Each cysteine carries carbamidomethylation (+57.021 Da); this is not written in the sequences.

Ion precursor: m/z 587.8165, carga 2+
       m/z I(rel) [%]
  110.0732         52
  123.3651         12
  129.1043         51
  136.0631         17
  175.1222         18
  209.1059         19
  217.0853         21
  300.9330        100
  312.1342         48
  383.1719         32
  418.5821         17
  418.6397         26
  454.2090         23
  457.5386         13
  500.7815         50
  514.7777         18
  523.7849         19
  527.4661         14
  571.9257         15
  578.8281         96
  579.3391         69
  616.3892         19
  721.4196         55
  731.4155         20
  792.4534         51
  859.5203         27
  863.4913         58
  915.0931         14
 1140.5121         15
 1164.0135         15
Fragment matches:
175.1222: y1
579.3391: y5
721.4196: y7
792.4534: y8
863.4913: y9
500.7815: y10²⁺
312.1342: b3
383.1719: b4
454.2090: b5
209.1059: int(HA)
110.0732: imm. H
Rank 1: SSHAAAAPHLGR
How sure: secure, 99%
PTMs: none
Chemical formula: C49H79N19O15
Calculated mass: 1173.6003 Da
Precursor error: +15.4 ppm
Intensity explained: 47%
Bond coverage: 6 of 11
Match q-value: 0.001
Measured neutral mass: 1173.618 Da
Order taken from the database: P8-G11

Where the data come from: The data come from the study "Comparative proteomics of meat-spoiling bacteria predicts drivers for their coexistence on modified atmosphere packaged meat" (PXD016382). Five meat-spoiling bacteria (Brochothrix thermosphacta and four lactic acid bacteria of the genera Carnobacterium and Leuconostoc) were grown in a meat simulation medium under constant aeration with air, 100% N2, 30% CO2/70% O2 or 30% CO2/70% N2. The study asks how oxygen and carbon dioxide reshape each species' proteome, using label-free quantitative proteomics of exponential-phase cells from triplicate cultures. Sample details: material: bacterial cells; medium: meat simulation medium; time: exponential growth phase. The proteins underwent trypsin digestion. Instrument and fragmentation method: Q Exactive HF-X, HCD.